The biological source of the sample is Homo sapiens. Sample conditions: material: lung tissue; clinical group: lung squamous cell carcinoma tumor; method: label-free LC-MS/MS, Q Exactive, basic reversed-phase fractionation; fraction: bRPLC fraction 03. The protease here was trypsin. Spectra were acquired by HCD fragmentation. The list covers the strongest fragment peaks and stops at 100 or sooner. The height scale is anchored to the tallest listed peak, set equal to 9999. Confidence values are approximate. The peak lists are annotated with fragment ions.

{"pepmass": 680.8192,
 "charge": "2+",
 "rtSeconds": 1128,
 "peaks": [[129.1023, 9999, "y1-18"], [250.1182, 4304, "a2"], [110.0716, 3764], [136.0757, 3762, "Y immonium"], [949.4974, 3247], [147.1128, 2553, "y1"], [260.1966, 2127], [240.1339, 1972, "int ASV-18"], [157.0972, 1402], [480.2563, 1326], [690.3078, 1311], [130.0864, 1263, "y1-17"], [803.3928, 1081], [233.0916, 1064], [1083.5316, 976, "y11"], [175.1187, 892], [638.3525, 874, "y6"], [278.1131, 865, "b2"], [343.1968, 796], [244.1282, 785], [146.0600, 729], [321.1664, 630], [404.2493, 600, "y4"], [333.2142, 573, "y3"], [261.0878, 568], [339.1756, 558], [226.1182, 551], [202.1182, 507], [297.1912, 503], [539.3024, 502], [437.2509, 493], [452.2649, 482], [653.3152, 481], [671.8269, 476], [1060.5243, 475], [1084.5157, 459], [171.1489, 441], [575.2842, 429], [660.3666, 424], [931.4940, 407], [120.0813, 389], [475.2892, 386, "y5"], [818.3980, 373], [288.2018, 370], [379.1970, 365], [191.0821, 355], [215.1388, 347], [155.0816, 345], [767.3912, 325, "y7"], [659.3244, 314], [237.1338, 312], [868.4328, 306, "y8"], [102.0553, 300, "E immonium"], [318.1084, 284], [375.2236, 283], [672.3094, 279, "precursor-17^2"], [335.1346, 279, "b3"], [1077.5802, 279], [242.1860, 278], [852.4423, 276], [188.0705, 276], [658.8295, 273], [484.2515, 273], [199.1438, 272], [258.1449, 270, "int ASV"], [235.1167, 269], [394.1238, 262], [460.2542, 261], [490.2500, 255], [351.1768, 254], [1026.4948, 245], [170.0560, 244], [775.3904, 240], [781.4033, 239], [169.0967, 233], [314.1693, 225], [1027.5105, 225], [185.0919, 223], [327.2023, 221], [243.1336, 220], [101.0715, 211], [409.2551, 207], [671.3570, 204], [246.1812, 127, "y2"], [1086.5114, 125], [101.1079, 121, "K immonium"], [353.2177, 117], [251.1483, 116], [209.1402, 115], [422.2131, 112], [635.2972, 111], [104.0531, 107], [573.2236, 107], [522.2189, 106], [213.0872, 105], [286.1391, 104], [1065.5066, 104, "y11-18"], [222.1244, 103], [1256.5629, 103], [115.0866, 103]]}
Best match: [Carbamyl]-AYGGTTEYAASVK
Est. probability: 90%
PTMs: carbamylation on the N-terminus
Formula: C59H89N15O22
Calculated monoisotopic mass: 1359.6307 Da
Precursor error: -5.0 ppm
Matched intensity: 44%
Backbone bonds with an ion: 10 of 12
Source protein: Immunoglobulin heavy variable 3-49 (IGHV3-49, A0A0A0MS15)
Residues: 74-86
Protein's organism: Homo sapiens